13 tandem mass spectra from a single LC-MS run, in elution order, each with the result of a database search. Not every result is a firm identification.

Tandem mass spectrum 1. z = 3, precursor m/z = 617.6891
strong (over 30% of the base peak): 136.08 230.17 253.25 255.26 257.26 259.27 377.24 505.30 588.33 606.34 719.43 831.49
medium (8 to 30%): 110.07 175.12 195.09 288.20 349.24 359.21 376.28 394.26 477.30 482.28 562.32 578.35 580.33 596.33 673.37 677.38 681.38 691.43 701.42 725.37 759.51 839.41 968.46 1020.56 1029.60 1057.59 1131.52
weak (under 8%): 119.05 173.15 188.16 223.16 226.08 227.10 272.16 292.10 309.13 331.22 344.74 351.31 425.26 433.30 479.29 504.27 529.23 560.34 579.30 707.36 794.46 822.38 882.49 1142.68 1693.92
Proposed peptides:
#1 [+229.1629]-EK[+229.1629]DPELTTCK[+229.1629] (confidence 0.90)
Labelled peaks:
- b3, 831.49
- tag ion, 230.17
- y7, 1020.56
- b5, 1057.59
- y3-H2O, 562.32
- y1, 376.28
- a5, 1029.60
- y4, 681.38
- y3, 580.33
- b1, 359.21
- y2, 479.29
- a1, 331.22
- y5, 794.46

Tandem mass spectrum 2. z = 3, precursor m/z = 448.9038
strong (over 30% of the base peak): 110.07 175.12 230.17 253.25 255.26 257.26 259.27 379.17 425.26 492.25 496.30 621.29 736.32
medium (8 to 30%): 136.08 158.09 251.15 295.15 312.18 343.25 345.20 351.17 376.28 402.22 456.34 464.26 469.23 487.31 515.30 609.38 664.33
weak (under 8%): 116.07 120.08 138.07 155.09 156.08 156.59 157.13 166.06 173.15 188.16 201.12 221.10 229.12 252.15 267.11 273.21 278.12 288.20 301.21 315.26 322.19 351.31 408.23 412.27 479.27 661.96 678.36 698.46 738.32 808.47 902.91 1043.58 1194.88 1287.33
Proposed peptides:
#1 [+229.1629]-C[+45.9877]IEDLALHR (confidence 0.90)
Labelled peaks:
- b4, 736.32
- imm(H), 110.07
- tag ion, 230.17
- y1, 175.12
- b1, 379.17
- y3, 425.26
- b2, 492.25
- y4, 496.30
- b3, 621.29
- y2, 312.18
- a2, 464.26
- a1, 351.17
- y2-NH3, 295.15
- int(LH), 251.15
- y1-NH3, 158.09
- y5, 609.38
- int(ALH), 322.19
- y4-NH3, 479.27
- y2(2+), 156.59
- y3-NH3, 408.23
- int(DL), 229.12
- int(DL-CO), 201.12

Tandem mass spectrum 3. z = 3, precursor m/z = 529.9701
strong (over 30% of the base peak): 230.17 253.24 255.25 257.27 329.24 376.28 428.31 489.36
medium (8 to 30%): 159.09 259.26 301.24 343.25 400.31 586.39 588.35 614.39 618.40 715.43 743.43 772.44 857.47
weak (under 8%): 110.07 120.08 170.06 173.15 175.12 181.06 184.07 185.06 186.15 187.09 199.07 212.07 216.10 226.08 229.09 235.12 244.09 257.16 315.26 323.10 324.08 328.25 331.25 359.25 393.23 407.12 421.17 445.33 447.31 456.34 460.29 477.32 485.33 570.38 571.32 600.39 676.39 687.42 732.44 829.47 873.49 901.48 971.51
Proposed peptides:
#1 [TMT6plex]-IINSDEVQSVVR (confidence 0.90)
Precursor mass error: +3.4 ppm | Bonds covered: 8 of 11 | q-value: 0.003
Labelled peaks:
- tag ion, 230.17
- b1, 343.25
- b5, 772.44
- y5, 588.35
- b2, 456.34
- y4, 460.29
- y1, 175.12
- a1, 315.26
- b3, 570.38
- y6, 687.42
- b6, 901.48
- a6, 873.49
- y5-NH3, 571.32
- y2-NH3, 257.16

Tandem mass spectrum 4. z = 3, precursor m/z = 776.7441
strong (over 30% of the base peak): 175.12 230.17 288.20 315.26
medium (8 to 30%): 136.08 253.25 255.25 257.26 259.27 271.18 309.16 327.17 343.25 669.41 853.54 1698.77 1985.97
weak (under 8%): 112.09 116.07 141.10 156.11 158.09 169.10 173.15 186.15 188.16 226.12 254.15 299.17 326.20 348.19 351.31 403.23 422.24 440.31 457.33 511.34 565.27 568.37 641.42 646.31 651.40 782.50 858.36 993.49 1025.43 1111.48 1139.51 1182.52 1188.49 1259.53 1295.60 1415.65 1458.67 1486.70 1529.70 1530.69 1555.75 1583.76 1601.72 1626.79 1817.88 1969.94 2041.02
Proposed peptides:
#1 [TMT6plex]-LPAGTIAYLANRD[Dehydrated]DNEDLR (confidence 0.45)
#2 [TMT6plex]-LPAGTIAYLANRDD[Dehydrated]NEDLR (confidence 0.45)
Labelled peaks under the best match:
- y2, 288.20
- tag ion, 230.17
- y1, 175.12
- a1, 315.26
- b1, 343.25
- y18, 1985.97
- b5, 669.41
- b7, 853.54
- y2-NH3, 271.18
- imm(Y), 136.08
- int(PAGT), 327.17
- int(PA-CO), 141.10
- b17, 2041.02
- y1-NH3, 158.09
- int(PAG), 226.12
- b6, 782.50
- int(PA), 169.10
- y5, 646.31
- b4, 568.37
- b5-H2O, 651.40
- y16, 1817.88
- y11-NH3, 1295.60
- y13-NH3, 1529.70
- b3, 511.34
- y3, 403.23
- y18(2+), 993.49
- y10-NH3, 1182.52
- imm(R-NH3), 112.09
- y9-NH3, 1111.48
- y12-NH3, 1458.67
- y7, 858.36
- a5, 641.42
- int(LAN), 299.17
- b2, 440.31
- int(IAY), 348.19

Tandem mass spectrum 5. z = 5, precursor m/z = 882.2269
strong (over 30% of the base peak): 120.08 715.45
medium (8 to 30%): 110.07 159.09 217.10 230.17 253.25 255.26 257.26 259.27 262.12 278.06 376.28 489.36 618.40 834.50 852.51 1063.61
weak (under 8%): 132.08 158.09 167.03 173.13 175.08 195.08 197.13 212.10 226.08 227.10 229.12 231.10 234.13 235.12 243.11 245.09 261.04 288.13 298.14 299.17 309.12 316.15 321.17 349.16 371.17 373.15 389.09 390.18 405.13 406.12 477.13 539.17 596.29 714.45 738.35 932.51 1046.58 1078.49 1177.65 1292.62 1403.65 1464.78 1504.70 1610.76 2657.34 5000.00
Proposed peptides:
#1 FNQC[+45.9877]QLDSINALEPDHRVESEAGLTETWNPNHPELK[+229.1629] (confidence 0.90)
Labelled peaks:
- y4, 715.45
- imm(F), 120.08
- y7, 1063.61
- imm(H), 110.07
- y5, 852.51
- y2, 489.36
- y1, 376.28
- b2, 262.12
- imm(W), 159.09
- tag ion, 230.17
- int(QC[+45.9877]), 278.06
- y5-H2O, 834.50
- y3, 618.40
- y7-NH3, 1046.58
- y8, 1177.65
- int(NQ), 243.11
- b2-NH3, 245.09
- int(PNH), 349.16
- int(NP), 212.10
- b3-NH3, 373.15
- b3, 390.18
- int(INA), 299.17
- int(LDS-H2O), 298.14
- int(TE), 231.10
- a2, 234.13
- y10, 1464.78
- int(EP), 227.10
- int(TW), 288.13
- int(LDS), 316.15
- b4, 539.17
- int(QC[+45.9877]Q), 406.12
- int(HP), 235.12

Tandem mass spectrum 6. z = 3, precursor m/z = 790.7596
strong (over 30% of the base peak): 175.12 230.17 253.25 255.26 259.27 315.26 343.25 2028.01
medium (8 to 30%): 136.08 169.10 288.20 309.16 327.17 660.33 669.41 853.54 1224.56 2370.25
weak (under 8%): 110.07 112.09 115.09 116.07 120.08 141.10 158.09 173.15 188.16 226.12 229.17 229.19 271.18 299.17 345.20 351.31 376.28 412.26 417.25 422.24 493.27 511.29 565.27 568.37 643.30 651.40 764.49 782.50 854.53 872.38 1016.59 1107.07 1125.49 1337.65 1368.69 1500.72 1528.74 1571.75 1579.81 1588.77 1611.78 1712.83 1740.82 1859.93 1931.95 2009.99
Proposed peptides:
#1 [TMT6plex]-LPAGTIAYLVNRD[Dehydrated]DNEELR (confidence 0.45)
#2 [TMT6plex]-LPAGTIAYLVNRDD[Dehydrated]NEELR (confidence 0.45)
Labelled peaks under the best match:
- tag ion, 230.17
- y18, 2028.01
- a1, 315.26
- b1, 343.25
- y1, 175.12
- y2, 288.20
- b5, 669.41
- imm(Y), 136.08
- y5, 660.33
- int(PAGT), 327.17
- b7, 853.54
- precursor, 2370.25
- int(PA), 169.10
- y10-NH3, 1224.56
- y1-NH3, 158.09
- int(PAG), 226.12
- y9-NH3, 1125.49
- y18-H2O, 2009.99
- y13-NH3, 1571.75
- int(PA-CO), 141.10
- b6, 782.50
- y11-NH3, 1337.65
- y12-NH3, 1500.72
- y7, 872.38
- y16, 1859.93
- y5-NH3, 643.30
- y3, 417.25
- b8, 1016.59
- b5-H2O, 651.40
- b4, 568.37
- imm(R-NH3), 112.09
- b6-H2O, 764.49
- y2-NH3, 271.18
- int(PAGTIA), 511.29
- y13, 1588.77

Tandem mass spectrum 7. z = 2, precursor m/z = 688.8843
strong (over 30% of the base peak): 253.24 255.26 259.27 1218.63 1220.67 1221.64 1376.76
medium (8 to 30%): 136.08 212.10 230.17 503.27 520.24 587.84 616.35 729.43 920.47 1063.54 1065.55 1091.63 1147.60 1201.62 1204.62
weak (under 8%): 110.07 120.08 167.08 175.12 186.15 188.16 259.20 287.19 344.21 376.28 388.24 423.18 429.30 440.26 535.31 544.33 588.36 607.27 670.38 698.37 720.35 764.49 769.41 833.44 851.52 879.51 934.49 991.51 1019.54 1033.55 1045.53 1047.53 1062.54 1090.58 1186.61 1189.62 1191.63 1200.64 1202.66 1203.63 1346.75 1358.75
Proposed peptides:
#1 [TMT6plex]-GGLSIISPPER + a sodium ion in place of a proton (+21.982 Da) (site open) (confidence 0.40)
Labelled peaks:
- precursor, 1376.76
- tag ion, 230.17
- y4, 520.24
- y8, 920.47
- b4, 544.33
- y5, 607.27
- b10, 1202.66
- y10, 1090.58
- b2, 344.21
- y6, 720.35
- a3, 429.30
- y1, 175.12
- y7, 833.44
- b1, 287.19
- y9, 1033.55
- a1, 259.20

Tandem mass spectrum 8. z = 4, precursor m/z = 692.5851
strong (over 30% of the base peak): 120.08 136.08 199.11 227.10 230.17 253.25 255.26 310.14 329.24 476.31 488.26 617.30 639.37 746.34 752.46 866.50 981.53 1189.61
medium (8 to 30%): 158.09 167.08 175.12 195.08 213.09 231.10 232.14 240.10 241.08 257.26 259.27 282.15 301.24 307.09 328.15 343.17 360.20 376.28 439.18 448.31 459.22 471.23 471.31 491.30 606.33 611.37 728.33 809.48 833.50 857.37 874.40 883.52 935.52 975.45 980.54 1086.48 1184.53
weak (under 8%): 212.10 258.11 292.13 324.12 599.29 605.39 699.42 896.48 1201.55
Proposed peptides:
#1 [TMT6plex]-VFYLGGN[Ammonia-loss]PETEFPETQEEQQGR (confidence 0.40)
Labelled peaks:
- b3, 639.37
- b2, 476.31
- tag ion, 230.17
- b9, 1189.61
- imm(F), 120.08
- int(PE), 227.10
- b1, 329.24
- b4, 752.46
- y6, 746.34
- y5, 617.30
- int(PET-H2O), 310.14
- imm(Y), 136.08
- int(PE-CO), 199.11
- y4, 488.26
- b6, 866.50
- a1, 301.24
- a3, 611.37
- b5, 809.48
- y7-NH3, 857.37
- y1, 175.12
- y2, 232.14
- y8, 975.45
- y3, 360.20
- int(ET-H2O), 213.09
- int(PET), 328.15
- int(N[Ammonia-loss]P), 195.08
- int(QE-H2O), 240.10
- y4-NH3, 471.23
- int(ET), 231.10
- y7, 874.40
- y1-NH3, 158.09
- y9-H2O, 1086.48
- int(N[Ammonia-loss]P-CO), 167.08
- a2, 448.31
- y3-NH3, 343.17
- y6-H2O, 728.33
- int(QE), 258.11
- y10, 1201.55
- int(N[Ammonia-loss]PE), 324.12
- y5-H2O, 599.29

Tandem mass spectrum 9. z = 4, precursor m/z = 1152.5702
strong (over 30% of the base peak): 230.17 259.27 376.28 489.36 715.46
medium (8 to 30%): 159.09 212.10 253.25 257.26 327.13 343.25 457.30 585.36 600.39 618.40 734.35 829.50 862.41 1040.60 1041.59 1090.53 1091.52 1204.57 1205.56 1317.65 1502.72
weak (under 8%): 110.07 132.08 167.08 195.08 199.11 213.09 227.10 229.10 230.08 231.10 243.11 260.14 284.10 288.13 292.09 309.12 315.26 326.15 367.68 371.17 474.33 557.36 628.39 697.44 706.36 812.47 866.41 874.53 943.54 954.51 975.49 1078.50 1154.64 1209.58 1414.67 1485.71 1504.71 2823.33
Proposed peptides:
#1 [+229.1629]-LNQC[+45.9877]QLDNINALEPDHRVESEAGLTETWNPNNPELK[+229.1629] via the M+1 peak (confidence 0.25)
#2 [+229.1629]-LNQC[+45.9877]QLDNIN[+0.9840]ALEPDHRVESEAGLTETWNPNNPELK[+229.1629] (confidence 0.15)
Labelled peaks under the best match:
- y4, 715.46
- tag ion, 230.17
- y1, 376.28
- y2, 489.36
- b5, 862.41
- b3, 585.36
- y5, 829.50
- imm(W), 159.09
- b9, 1317.65
- b4, 734.35
- int(NP), 212.10
- b2, 457.30
- y3, 618.40
- b8 iso1, 1205.56
- b1, 343.25
- b8, 1204.57
- y7, 1040.60
- b11, 1502.72
- b7, 1090.53
- y3-H2O, 600.39
- int(NPN), 326.15
- a3, 557.36
- int(PD), 213.09
- a1, 315.26
- b6, 975.49
- y8, 1154.64
- y5-NH3, 812.47
- a4, 706.36
- int(TE), 231.10
- int(EP), 227.10
- b11-NH3, 1485.71
- int(DN), 230.08
- y4-H2O, 697.44
- y6, 943.54
- b10-NH3, 1414.67
- int(TW-CO), 260.14
- int(EP-CO), 199.11
- int(NQ), 243.11
- int(TW), 288.13
- imm(H), 110.07

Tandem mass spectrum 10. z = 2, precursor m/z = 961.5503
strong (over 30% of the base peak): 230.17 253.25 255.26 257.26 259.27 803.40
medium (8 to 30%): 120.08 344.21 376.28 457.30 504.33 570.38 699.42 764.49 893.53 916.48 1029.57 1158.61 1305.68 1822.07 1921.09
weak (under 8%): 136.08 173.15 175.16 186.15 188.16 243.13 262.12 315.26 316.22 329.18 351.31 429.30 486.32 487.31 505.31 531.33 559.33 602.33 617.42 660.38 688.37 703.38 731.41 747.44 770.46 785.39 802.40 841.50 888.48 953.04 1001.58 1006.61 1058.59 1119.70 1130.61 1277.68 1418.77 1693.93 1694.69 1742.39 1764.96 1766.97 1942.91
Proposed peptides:
#1 [TMT6plex]-TK[Succinyl]EDIIEFIQK[TMT6plex] (confidence 0.90)
Precursor mass error: +2.4 ppm | Bonds covered: 9 of 10 | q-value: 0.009
Labelled peaks:
- tag ion, 230.17
- b4, 803.40
- y1, 376.28
- b5, 916.48
- y2, 504.33
- b7, 1158.61
- b8, 1305.68
- imm(F), 120.08
- y5, 893.53
- y4, 764.49
- b6, 1029.57
- b2, 559.33
- y3, 617.42
- y2-NH3, 487.31
- b3, 688.37
- y7, 1119.70
- a5, 888.48
- a8, 1277.68
- a2, 531.33
- a3, 660.38
- a7, 1130.61
- a6, 1001.58
- y6, 1006.61
- y2-H2O, 486.32
- b9, 1418.77
- precursor-NH3(2+), 953.04
- b4-H2O, 785.39

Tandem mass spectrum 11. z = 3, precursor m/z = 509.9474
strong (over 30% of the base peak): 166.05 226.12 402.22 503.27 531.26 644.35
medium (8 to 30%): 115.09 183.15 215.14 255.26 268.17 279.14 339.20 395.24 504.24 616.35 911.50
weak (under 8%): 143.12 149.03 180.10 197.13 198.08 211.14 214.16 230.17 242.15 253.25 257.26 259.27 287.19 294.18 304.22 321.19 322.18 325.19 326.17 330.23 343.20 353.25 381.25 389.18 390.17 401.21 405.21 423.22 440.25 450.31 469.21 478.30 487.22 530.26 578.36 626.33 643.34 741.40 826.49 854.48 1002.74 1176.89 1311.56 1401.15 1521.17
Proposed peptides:
#1 [TMT6plex]-GDELPLGIPQLM[Oxidation] (confidence 0.99)
Precursor mass error: -0.9 ppm | Bonds covered: 9 of 11 | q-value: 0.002
Labelled peaks:
- b3, 531.26
- b4, 644.35
- b2, 402.22
- int(PQ), 226.12
- a3, 503.27
- y1, 166.05
- a4, 616.35
- int(PLG), 268.17
- y2, 279.14
- b7, 911.50
- int(IPQ), 339.20
- int(LP-CO), 183.15
- y2-CH4SO, 215.14
- int(LP), 211.14
- tag ion, 230.17
- y4-CH4SO, 440.25
- int(LPLG), 381.25
- a6, 826.49
- b1, 287.19
- b6, 854.48
- y3-H2O, 389.18
- b5, 741.40
- y3-NH3, 390.17
- int(QL), 242.15
- b4-H2O, 626.33
- int(QL-CO), 214.16
- int(PLGIP), 478.30
- y4-NH3, 487.22
- y3-CH4SO, 343.20

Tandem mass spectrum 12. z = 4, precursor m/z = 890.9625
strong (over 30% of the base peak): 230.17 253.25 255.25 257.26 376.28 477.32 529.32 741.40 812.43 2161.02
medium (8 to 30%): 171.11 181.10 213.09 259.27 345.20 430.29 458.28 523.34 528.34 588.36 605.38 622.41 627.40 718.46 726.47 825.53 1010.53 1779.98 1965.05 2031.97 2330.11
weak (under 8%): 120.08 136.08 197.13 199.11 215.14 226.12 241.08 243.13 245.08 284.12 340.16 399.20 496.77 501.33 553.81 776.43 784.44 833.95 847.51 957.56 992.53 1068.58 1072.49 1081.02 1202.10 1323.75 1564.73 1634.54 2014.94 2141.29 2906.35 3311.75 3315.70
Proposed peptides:
#1 [TMT6plex]-DIAPDAPTLEETNANLDEVAALAQELQTK[TMT6plex] and a sodium ion in place of a proton (+21.982 Da), position not fixed by the fragments (confidence 0.90)
Labelled peaks:
- b6, 812.43
- b5, 741.40
- b3, 529.32
- y1, 376.28
- b18, 2161.02
- y2, 477.32
- tag ion, 230.17
- b2, 458.28
- b1, 345.20
- b17, 2031.97
- y3, 605.38
- y4, 718.46
- int(PT-H2O), 181.10
- b8, 1010.53
- y16, 1965.05
- int(VA), 171.11
- int(PD), 213.09
- a2, 430.29
- y3-NH3, 588.36
- b17-NH3, 2014.94
- b8-H2O, 992.53
- y5, 847.51
- int(LE), 243.13
- a6, 784.44
- y6-H2O, 957.56
- int(PT), 199.11
- int(APD), 284.12
- int(TL-H2O), 197.13
- int(TL), 215.14
- y13(2+), 833.95
- a3, 501.33

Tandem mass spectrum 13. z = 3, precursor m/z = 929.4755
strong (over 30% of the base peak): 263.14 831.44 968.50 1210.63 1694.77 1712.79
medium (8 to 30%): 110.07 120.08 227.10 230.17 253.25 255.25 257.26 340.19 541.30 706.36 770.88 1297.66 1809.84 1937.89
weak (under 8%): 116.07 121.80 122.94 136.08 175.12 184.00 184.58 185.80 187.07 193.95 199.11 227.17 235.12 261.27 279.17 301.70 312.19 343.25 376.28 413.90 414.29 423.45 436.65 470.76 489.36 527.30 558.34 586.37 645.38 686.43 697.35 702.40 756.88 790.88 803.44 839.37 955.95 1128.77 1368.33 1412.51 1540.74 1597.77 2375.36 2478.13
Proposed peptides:
#1 [TMT6plex]-LNTSGEHLESNEGDPELLVFIPF (confidence 0.99)
Precursor mass error: +1.2 ppm | Bonds covered: 15 of 22 | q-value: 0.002
Labelled peaks:
- b14, 1712.79
- b7, 968.50
- b9, 1210.63
- y2, 263.14
- b14-H2O, 1694.77
- b6, 831.44
- int(PE), 227.10
- b12(2+), 770.88
- imm(F), 120.08
- tag ion, 230.17
- b10, 1297.66
- imm(H), 110.07
- int(PEL), 340.19
- b15, 1809.84
- b11(2+), 706.36
- b8(2+), 541.30
- b13, 1597.77
- b1, 343.25
- int(PE-CO), 199.11
- b13-NH3(2+), 790.88
- b11-H2O(2+), 697.35
- b12, 1540.74
- b5, 702.40
- b3, 558.34
- b4, 645.38
- a6, 803.44
- int(LL), 227.17
- int(GE), 187.07

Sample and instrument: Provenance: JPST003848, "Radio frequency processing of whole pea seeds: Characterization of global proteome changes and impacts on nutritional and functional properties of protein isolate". Sample organism: Lathyrus oleraceus subsp. oleraceus. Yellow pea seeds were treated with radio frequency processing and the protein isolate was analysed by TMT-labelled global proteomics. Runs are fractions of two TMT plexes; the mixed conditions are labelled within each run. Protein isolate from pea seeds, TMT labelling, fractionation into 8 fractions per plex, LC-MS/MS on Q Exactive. Conditions of this sample: material: seed protein isolate. enzyme=trypsin. Spectra from Q Exactive.